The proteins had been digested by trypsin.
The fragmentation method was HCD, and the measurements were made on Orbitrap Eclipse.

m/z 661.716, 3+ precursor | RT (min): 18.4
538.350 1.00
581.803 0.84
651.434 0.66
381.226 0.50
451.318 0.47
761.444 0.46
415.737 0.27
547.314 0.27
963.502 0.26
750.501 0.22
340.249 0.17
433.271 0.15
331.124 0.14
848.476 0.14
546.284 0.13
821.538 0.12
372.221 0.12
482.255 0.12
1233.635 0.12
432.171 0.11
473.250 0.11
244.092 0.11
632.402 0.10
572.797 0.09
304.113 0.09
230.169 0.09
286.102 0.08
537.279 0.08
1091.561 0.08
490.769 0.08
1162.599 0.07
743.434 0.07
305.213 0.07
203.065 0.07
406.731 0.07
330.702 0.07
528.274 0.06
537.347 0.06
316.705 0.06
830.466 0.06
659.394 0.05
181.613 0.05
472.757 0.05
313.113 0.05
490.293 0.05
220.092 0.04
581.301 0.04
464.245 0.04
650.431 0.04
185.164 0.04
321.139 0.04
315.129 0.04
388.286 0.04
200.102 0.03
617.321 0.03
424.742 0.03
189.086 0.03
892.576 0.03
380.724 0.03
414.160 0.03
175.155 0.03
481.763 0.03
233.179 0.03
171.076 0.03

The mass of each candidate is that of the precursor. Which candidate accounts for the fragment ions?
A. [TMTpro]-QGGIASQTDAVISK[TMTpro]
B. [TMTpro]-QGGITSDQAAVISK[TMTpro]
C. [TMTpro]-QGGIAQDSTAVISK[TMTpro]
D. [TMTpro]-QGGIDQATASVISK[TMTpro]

B. Match counts for b and y ions: 10 for A, 15 for B, 10 for C and 8 for D.

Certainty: very high, 99%
Annotated peaks:
mz,ion
171.076,int(TS-18)
189.086,int(TS)
200.102,int(QA)
203.065,int(SD)
244.092,int(DQ)
286.102,int(TSD-18)
304.113,int(TSD)
305.213,intact tag
313.113,int(SDQ-18)
315.129,int(DQA)
331.124,int(SDQ)
432.171,int(TSDQ)
433.271,b1
451.318,y1
490.293,b2
538.350,y2
547.314,b3
651.434,y3
743.434,b5-18
750.501,y4
761.444,b5
821.538,y5
830.466,b6-18
848.476,b6
892.576,y6
963.502,b7
1091.561,b8
1162.599,b9
1233.635,b10